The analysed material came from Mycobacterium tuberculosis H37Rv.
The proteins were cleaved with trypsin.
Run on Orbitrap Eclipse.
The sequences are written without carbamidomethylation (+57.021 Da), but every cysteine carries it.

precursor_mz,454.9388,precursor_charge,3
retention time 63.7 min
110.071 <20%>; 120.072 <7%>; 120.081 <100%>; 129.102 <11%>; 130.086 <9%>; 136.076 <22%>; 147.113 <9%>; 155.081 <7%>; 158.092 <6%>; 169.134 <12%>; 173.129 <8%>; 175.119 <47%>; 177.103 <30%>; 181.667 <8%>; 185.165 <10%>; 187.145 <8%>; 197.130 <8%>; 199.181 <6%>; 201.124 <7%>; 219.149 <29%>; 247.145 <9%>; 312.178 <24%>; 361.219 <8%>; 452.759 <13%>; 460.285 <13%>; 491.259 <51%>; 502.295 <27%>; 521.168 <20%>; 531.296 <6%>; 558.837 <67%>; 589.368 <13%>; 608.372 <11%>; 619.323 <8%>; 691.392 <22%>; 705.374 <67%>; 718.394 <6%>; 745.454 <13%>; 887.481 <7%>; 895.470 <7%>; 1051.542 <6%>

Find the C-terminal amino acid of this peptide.
It is arginine (R).

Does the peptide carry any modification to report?
Negative.

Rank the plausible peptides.
FVLVGRPGPPPAR - 99%

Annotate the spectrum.
120.081 = imm. F; 155.081 = int. PG; 158.092 = y1-NH3+; 175.119 = y1+; 219.149 = a2+; 247.145 = b2+; 452.759 = y9++; 502.295 = y10++; 558.837 = y11++; 608.372 = y12++; 691.392 = y7+; 887.481 = y9-NH3+

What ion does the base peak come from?
Identity of m/z 120.081: imm. F - the immonium ion of phenylalanine.

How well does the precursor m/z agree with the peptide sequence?
Error +1.0 ppm vs. calculated m/z 454.9383.

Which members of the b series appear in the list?
b2.

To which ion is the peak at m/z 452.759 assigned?
The identity of the m/z 452.759 peak is y9++: the last 9 residues (GRPGPPPAR), charge 2+.